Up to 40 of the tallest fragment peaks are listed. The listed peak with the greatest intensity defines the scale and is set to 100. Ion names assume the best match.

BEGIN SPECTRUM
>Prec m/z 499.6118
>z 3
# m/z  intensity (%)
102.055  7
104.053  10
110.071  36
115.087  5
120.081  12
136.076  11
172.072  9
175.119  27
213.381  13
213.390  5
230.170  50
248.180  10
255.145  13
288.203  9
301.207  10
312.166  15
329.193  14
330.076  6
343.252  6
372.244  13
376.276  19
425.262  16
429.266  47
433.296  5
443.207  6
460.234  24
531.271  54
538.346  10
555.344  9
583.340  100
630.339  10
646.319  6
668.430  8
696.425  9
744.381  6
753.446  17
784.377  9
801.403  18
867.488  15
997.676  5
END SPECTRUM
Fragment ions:
175.119  y1 +R
329.193  y3 +GP
460.234  y4 +M
531.271  y5 +A
630.339  y6 +V
744.381  y7 +N
801.403  y8 +G
301.207  b1 +[+229.1629]-A
372.244  b2 +A
429.266  b3 +G
583.340  b5 +PG
696.425  b6 +L
753.446  b7 +G
867.488  b8 +N
255.145  y2-NH3
312.166  y3-NH3
443.207  y4-NH3
784.377  y8-NH3
555.344  a5
668.430  a6
172.072  internal GN
104.053  M immonium
230.170  cleaved tag
Matches:
* [+229.1629]-AAGPGLGNVAMGPR | 99%
Matched intensity: 73%
Bond coverage: 11 of 13
Taxon: Homo sapiens
Order taken from the database: P4-G5, G12-P13

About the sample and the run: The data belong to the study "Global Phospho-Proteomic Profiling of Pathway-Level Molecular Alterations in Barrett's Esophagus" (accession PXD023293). The sample material stems from Homo sapiens. Sample details: material: esophageal biopsy; multiplexed: Barrett's esophagus, paired adjacent normal and non-Barrett's control biopsies. Protease used: trypsin. Analysis was carried out on Q Exactive HF-X. Fragments with a clear isotope pattern were recalculated as singly charged ions.